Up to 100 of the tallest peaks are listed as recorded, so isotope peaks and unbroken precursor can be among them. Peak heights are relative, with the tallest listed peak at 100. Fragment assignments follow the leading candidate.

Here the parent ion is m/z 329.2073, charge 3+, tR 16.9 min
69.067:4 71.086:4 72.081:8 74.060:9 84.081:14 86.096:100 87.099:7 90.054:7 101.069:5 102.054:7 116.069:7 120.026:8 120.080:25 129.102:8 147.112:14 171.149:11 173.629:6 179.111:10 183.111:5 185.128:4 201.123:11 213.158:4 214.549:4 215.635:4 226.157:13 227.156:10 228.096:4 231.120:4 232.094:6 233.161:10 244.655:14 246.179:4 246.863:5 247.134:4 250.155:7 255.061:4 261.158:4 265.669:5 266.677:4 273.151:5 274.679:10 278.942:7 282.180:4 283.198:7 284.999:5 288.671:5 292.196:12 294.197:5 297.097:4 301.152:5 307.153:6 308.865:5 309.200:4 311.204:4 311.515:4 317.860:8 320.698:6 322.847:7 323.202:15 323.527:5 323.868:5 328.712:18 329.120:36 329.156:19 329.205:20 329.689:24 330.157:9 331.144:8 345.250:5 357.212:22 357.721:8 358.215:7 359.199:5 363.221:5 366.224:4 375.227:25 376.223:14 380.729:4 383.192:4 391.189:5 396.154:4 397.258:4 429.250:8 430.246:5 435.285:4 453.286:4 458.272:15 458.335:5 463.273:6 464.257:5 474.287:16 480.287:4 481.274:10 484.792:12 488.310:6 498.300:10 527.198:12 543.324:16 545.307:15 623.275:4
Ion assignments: [(147.112, "y1 +K"), (74.060, "y1^2"), (246.179, "y2 +V"), (375.227, "y3 +E"), (488.310, "y4 +I"), (244.655, "y4^2"), (380.729, "y6^2 +K(carb)T"), (429.250, "y7^2 +P"), (226.157, "b2 +KP"), (397.258, "b3 +K(carb)"), (498.300, "b4 +T"), (129.102, "y1-H2O"), (357.212, "y3-H2O"), (179.111, "y3-H2O^2"), (480.287, "b4-H2O"), (481.274, "b4-NH3"), (323.202, "precursor-H2O^3"), (323.527, "precursor-NH3^3"), (329.205, "precursor^3"), (72.081, "immonium V"), (84.081, "immonium K-NH3"), (86.096, "immonium L/I"), (102.054, "immonium E"), (87.099, "immonium L/I M+1"), (358.215, "y3-H2O M+1")]
Candidates, best first:
* KPK(carb)TIEVK, probability 80%
* K(carb)PKTIEVK, probability 10%
Observed mass: 984.600 Da

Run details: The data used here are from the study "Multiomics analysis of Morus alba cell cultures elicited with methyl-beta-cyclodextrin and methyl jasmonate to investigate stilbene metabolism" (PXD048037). The sample comes from Morus alba. Recorded for this sample: material: suspension culture cells; extract: total protein, phenol extraction, tryptic digest. The peptides result from digestion with trypsin. Acquisition details: instrument 6550 iFunnel Q-TOF LC/MS, fragmentation CID.